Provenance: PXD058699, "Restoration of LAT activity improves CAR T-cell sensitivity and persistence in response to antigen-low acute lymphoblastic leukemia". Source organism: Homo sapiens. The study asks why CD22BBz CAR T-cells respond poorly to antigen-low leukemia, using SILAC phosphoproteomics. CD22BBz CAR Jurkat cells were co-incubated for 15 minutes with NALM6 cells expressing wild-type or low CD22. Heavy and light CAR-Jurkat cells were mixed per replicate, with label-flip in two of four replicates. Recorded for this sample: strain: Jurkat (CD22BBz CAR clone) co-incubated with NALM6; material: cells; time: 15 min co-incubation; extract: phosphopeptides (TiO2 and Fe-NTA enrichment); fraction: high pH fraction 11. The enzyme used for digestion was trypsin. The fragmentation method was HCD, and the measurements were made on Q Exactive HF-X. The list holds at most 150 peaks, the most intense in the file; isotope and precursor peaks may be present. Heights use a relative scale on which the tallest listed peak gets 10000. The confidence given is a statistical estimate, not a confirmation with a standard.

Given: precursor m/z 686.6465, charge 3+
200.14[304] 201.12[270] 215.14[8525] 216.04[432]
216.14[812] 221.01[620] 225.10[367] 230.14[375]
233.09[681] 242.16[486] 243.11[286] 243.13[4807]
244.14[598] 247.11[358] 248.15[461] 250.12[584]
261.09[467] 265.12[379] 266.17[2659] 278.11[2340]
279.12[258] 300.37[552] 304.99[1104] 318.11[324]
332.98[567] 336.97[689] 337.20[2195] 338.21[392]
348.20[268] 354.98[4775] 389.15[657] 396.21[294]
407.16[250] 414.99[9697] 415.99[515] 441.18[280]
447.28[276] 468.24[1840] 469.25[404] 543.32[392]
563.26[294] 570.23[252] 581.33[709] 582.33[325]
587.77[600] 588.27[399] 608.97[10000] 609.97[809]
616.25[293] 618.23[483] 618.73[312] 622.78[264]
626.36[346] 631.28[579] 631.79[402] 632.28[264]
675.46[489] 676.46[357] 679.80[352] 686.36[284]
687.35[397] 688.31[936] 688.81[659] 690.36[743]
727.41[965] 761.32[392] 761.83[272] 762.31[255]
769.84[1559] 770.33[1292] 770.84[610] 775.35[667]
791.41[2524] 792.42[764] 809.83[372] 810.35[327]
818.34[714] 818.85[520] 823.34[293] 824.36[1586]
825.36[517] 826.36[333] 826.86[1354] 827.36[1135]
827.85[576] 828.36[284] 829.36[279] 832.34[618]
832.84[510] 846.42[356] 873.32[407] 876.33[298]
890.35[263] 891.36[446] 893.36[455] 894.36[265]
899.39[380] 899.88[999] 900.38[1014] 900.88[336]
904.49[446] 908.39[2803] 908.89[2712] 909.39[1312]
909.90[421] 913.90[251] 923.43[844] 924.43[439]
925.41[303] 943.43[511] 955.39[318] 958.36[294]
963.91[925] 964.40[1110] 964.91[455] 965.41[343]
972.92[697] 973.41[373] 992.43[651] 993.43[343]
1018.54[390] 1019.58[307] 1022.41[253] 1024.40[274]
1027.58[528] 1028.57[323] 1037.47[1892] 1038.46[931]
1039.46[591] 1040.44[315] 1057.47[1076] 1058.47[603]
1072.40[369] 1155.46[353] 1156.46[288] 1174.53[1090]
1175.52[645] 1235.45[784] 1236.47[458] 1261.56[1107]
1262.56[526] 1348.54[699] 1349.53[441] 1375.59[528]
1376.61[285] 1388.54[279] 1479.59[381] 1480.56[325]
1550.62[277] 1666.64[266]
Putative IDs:
  LEYNYNSHNVY(ph)IMADK(+4) (prob. 90%)
Modifications: phosphorylation on Y11 and a SILAC label on K16
Elemental formula: C88H125[2H]4N22O31PS
Calculated mass: 2056.8904 Da
Precursor mass error: +13.3 ppm
Share of listed intensity explained: 52%
Cleavages seen: 14 of 15
Source protein: Green fluorescent protein (GFP, P42212)
Organism: Aequorea victoria
Measured neutral mass: 2056.918 Da
Identified fragments:
mz,ion
266.17,y2+
337.20,y3+
468.24,y4+
581.33,y5+
824.36,y6+
923.43,y7+
1037.47,y8+
1174.53,y9+
587.77,y9++
1261.56,y10+
631.28,y10++
1375.59,y11+
688.31,y11++
769.84,y12++
826.86,y13++
908.39,y14++
972.92,y15++
243.13,b2+
248.15,y2-H2O+
679.80,y11-NH3++
761.32,y12-NH3++
818.34,y13-NH3++
899.39,y14-H2O++
899.88,y14-NH3++
963.91,y15-H2O++
215.14,a2+
225.10,int(SH)
250.12,int(YN-CO)
278.11,int(YN)
318.11,int(MAD)
389.15,int(EYN-H2O)
407.16,int(EYN)
441.18,int(YNY)
570.23,int(NVY(ph)I)
216.04,imm Y(ph)
216.14,a2+ isotope
244.14,b2+ isotope
279.12,int(YN) isotope
338.21,y3+ isotope
469.25,y4+ isotope
582.33,y5+ isotope
588.27,y9++ isotope
688.81,y11++ isotope
770.33,y12++ isotope
770.84,y12++ 2nd isotope
818.85,y13-NH3++ isotope
825.36,y6+ isotope
826.36,y6+ 2nd isotope
827.36,y13++ isotope
827.85,y13++ 2nd isotope
828.36,y13++ 3rd isotope
900.38,y14-NH3++ isotope
900.88,y14-NH3++ 2nd isotope
908.89,y14++ isotope
909.39,y14++ 2nd isotope
909.90,y14++ 3rd isotope
924.43,y7+ isotope
964.40,y15-H2O++ isotope
964.91,y15-H2O++ 2nd isotope
965.41,y15-H2O++ 3rd isotope
973.41,y15++ isotope
1038.46,y8+ isotope
1039.46,y8+ 2nd isotope
1175.52,y9+ isotope
1262.56,y10+ isotope